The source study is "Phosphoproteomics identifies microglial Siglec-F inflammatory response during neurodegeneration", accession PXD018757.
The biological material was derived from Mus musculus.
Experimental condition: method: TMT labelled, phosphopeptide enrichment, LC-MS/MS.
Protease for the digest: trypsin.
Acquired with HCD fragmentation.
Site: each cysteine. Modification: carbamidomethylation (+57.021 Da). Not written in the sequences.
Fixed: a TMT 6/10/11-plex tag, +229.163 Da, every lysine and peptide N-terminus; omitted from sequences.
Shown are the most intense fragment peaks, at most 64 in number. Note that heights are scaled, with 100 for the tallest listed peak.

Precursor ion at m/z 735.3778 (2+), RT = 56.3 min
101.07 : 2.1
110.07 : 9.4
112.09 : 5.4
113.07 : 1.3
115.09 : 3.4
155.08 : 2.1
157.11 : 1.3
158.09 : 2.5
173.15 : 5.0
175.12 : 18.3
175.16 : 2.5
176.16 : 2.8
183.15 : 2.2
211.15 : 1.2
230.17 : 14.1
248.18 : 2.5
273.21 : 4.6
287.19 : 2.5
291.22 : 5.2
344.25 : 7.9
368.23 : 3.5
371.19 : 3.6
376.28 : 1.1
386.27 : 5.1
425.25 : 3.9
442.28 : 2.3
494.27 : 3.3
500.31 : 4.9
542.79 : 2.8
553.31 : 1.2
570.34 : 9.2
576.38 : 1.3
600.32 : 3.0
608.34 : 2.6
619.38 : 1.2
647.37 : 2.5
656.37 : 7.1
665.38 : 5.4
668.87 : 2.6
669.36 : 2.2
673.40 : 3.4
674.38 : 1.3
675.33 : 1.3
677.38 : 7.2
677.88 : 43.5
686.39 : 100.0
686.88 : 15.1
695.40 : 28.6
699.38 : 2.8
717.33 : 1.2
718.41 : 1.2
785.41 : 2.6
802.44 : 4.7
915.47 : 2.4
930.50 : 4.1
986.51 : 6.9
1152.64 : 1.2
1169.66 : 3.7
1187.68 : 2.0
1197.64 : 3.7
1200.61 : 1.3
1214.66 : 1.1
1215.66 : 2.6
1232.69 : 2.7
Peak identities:
  175.12 y1+
  442.28 y4+
  570.34 y5+
  699.38 y6+
  386.27 b1+
  157.11 y1-H2O+
  158.09 y1-NH3+
  368.23 y3-NH3+
  425.25 y4-NH3+
  553.31 y5-NH3+
  915.47 y8-H3PO4+
  986.51 y9-H3PO4+
  673.40 b4-H3PO4+
  802.44 b5-H3PO4+
  930.50 b6-H3PO4+
  494.27 b7-H3PO4++
  542.79 b8-H3PO4++
  576.38 a3+
  686.39 prec-H3PO4++
  155.08 int(GP)
  183.15 int(PL-CO)
  211.15 int(PL)
  101.07 imm. Q
  112.09 imm. R-NH3
  230.17 tag ion
Putative peptide: RAFS[Phospho]EQGPLR 0.99
Theoretical neutral mass: 1468.7391 Da
Mass error: +1.3 ppm
Intensity explained: 50%
Cleavages seen: 5 of 9
From protein: Folliculin-interacting protein 1 (Fnip1, Q68FD7)
Residues: 217-226
Neutral mass: 1468.741 Da
Order taken from the database: A2-S4, G7-L9